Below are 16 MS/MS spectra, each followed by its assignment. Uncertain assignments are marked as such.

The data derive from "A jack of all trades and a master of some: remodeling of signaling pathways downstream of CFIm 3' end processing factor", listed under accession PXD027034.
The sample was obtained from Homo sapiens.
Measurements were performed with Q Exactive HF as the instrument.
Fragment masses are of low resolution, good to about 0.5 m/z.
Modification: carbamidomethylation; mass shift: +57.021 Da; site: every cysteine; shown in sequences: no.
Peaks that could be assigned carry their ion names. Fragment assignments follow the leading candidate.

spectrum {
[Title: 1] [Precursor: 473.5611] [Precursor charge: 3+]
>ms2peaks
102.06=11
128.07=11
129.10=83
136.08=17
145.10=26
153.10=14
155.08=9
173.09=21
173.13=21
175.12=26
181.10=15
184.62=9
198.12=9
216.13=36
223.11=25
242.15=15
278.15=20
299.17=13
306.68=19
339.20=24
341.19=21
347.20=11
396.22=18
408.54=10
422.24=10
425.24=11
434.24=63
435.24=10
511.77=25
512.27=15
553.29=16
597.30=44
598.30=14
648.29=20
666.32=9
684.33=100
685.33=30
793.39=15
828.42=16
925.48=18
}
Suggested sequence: none found

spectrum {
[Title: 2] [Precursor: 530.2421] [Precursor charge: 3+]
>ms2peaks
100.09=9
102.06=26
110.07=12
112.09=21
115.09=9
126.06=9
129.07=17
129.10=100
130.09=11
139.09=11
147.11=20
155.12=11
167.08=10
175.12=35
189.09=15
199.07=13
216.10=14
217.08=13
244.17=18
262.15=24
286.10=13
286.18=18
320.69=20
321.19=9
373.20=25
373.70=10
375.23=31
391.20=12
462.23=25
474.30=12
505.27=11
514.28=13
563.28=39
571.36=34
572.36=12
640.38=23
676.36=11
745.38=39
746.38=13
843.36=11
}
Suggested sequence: no peptide assigned

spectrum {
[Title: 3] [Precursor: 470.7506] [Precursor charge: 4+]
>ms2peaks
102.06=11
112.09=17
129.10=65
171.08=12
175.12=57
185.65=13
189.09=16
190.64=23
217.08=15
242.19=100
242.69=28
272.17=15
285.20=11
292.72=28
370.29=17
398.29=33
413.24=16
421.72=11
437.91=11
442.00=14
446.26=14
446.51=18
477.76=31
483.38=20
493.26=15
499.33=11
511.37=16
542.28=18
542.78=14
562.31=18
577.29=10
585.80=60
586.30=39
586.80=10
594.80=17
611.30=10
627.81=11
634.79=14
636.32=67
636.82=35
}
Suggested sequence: no peptide assigned

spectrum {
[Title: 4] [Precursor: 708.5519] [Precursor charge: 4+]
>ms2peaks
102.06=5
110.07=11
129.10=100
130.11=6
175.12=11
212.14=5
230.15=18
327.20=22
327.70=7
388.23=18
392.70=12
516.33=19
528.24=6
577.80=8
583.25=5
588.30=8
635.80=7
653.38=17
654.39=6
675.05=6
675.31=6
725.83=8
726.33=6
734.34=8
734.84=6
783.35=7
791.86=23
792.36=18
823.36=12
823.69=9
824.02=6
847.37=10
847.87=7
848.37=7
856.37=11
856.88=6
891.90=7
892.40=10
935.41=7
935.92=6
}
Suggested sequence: unidentified

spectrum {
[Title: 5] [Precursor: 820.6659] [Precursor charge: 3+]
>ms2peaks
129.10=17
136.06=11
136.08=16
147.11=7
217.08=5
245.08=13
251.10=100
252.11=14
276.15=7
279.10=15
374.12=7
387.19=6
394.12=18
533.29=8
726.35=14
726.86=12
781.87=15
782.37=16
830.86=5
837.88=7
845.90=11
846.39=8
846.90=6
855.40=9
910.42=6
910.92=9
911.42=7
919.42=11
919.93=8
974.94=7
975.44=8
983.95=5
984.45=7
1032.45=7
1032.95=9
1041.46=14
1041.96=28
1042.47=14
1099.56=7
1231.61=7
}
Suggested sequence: unidentified

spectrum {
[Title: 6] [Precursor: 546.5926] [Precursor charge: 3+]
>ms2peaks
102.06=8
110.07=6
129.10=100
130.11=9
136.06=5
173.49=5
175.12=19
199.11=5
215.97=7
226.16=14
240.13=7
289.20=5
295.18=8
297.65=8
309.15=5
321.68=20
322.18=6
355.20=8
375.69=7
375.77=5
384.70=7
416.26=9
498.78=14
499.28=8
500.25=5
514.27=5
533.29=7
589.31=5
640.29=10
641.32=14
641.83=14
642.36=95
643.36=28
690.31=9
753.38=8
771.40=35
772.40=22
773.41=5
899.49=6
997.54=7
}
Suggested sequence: unassigned

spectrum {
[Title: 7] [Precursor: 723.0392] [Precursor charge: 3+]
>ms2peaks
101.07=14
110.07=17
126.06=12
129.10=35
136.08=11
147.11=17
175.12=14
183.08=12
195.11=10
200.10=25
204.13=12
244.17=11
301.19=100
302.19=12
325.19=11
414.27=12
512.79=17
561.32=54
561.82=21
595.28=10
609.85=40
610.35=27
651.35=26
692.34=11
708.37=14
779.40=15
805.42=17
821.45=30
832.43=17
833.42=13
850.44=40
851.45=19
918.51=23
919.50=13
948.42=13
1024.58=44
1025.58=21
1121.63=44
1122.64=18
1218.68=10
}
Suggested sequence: unknown

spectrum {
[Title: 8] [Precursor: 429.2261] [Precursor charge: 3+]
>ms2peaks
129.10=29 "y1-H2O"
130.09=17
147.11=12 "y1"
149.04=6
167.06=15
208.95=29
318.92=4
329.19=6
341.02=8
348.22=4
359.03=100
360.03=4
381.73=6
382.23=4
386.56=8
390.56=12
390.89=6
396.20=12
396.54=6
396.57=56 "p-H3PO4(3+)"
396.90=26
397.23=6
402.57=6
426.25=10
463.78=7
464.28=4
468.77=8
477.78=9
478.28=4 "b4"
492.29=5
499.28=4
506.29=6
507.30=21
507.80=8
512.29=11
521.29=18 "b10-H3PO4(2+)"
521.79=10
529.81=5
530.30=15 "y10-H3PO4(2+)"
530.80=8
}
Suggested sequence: KT(+79.97)PALKM(+15.99)SVSK 95%

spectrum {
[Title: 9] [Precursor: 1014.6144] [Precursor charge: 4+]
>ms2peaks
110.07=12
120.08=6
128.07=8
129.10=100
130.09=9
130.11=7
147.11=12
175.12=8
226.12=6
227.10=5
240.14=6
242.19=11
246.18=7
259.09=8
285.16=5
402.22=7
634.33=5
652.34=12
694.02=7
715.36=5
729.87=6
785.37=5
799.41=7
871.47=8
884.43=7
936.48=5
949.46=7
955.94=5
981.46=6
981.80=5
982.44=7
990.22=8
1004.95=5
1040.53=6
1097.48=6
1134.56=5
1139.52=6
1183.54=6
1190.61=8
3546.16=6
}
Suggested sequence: none found

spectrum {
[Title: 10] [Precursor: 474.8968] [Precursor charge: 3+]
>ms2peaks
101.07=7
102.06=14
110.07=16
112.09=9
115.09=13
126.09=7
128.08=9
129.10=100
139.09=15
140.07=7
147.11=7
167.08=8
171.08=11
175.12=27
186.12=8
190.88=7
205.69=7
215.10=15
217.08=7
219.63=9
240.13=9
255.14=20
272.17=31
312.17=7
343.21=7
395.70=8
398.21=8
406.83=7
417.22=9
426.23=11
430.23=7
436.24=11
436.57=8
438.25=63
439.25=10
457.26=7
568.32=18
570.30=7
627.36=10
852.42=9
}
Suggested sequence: unknown

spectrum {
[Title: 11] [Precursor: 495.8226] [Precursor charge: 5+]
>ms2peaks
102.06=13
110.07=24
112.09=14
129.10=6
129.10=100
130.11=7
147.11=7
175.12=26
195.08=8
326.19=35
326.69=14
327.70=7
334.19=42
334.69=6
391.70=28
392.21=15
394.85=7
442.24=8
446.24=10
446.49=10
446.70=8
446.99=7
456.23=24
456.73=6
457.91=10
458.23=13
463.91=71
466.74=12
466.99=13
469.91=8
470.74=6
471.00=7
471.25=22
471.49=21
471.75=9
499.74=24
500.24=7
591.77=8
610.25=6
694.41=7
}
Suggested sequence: no confident match

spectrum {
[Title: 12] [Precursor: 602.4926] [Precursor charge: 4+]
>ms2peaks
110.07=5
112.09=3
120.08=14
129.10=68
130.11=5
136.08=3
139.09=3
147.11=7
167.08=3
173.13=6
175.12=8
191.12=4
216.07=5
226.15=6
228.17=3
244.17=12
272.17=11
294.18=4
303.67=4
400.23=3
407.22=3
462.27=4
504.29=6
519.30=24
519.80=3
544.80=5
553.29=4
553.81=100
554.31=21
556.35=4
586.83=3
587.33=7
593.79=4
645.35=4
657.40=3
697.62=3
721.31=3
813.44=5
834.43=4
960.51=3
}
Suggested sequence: no peptide assigned

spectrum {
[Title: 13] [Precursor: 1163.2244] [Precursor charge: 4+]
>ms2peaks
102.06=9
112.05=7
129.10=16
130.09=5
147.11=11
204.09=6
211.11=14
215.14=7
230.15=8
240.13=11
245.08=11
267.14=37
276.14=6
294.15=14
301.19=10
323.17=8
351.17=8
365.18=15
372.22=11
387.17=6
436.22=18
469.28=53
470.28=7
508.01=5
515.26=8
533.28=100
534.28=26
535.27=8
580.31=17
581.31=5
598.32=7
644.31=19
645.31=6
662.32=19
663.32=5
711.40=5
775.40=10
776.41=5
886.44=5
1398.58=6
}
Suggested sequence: unidentified

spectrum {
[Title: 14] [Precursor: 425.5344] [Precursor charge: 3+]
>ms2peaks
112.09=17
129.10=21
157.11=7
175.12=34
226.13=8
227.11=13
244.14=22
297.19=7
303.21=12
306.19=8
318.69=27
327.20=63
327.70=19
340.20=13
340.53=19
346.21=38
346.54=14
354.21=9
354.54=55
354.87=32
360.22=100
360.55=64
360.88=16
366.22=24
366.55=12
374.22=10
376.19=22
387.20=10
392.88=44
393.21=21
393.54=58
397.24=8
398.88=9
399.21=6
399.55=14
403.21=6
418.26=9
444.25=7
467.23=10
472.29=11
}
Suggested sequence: no confident match

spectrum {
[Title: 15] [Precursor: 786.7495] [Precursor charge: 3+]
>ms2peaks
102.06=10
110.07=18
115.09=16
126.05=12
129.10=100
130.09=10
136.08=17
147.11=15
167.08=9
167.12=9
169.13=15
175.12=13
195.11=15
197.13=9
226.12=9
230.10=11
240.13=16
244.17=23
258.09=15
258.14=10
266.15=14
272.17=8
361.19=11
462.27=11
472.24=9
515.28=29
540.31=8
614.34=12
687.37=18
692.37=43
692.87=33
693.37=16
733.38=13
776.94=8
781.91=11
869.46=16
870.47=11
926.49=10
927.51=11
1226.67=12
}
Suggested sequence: no confident match

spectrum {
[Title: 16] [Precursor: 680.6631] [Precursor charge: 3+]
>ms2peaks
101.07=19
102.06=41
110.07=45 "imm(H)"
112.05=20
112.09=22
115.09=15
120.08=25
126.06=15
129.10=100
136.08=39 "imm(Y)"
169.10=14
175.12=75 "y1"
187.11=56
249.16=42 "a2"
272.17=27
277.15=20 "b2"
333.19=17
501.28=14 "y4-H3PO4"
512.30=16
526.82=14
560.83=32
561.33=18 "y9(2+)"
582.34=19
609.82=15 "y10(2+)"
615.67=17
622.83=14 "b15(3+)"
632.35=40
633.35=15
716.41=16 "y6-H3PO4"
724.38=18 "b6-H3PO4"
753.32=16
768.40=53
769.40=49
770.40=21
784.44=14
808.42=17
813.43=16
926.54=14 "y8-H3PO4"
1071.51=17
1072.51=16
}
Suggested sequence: LYINHT(+79.97)PPPLSKS(+79.97)KER 85%; or LYINHT(+79.97)PPPLS(+79.97)KSKER 10%
Too few site-determining ions to place the modification firmly.